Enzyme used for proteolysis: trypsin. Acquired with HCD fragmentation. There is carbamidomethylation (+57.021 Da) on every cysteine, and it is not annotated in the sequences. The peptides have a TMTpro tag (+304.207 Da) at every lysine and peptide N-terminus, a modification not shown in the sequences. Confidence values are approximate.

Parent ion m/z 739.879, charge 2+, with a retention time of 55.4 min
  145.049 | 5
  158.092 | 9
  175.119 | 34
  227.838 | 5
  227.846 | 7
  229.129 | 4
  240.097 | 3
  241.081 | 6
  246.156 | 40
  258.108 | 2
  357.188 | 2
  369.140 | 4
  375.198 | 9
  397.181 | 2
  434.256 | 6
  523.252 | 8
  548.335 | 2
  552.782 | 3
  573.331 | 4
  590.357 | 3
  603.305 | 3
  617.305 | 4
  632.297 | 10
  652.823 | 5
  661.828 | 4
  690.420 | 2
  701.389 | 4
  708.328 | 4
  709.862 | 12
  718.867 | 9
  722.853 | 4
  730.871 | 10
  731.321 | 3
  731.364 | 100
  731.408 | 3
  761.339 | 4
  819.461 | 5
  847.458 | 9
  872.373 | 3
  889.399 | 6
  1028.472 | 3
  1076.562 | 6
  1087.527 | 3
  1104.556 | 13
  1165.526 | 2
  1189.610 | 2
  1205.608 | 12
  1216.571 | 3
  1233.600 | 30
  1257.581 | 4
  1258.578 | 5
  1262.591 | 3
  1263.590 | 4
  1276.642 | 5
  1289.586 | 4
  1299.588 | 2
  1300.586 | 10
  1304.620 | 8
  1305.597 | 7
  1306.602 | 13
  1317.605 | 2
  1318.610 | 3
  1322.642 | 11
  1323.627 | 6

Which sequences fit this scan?
ERQEQEEAR - 99%

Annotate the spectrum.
[(175.119, "y1"), (246.156, "y2"), (375.198, "y3"), (632.297, "y5"), (761.339, "y6"), (889.399, "y7"), (523.252, "y8^2"), (434.256, "b1"), (590.357, "b2"), (847.458, "b4"), (1104.556, "b6"), (552.782, "b6^2"), (1233.600, "b7"), (617.305, "b7^2"), (652.823, "b8^2"), (158.092, "y1-NH3"), (229.129, "y2-NH3"), (357.188, "y3-H2O"), (872.373, "y7-NH3"), (1028.472, "y8-NH3"), (573.331, "b2-NH3"), (701.389, "b3-NH3"), (1087.527, "b6-NH3"), (1216.571, "b7-NH3"), (690.420, "a3"), (819.461, "a4"), (1076.562, "a6"), (1205.608, "a7"), (730.871, "precursor-H2O^2"), (731.364, "precursor-NH3^2"), (240.097, "internal QE-H2O"), (258.108, "internal QE")]

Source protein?
Src substrate cortactin (CTTN, Q14247), residues 380 to 388.

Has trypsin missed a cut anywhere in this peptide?
Count: 1. Location: after R2.